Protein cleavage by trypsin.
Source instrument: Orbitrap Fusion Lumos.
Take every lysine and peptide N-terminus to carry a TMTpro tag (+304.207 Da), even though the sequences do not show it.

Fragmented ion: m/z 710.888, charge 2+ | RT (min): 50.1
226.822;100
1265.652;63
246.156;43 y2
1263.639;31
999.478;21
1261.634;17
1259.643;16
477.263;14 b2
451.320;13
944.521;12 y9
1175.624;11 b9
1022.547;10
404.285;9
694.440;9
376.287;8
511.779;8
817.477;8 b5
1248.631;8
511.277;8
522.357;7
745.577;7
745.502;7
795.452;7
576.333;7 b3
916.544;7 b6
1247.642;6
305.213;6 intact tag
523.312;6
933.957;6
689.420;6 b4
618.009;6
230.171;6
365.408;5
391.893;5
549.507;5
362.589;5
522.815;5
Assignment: GDVLQVSGDAR
P(correct): 99%
Modified residues: only the fixed ones
Formula: C53[13C]7H102N16[15N]2O21
Theoretical neutral mass: 1419.7642 Da
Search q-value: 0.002
Residues whose order the peaks leave open: G1-D2, S7-D9, A10-R11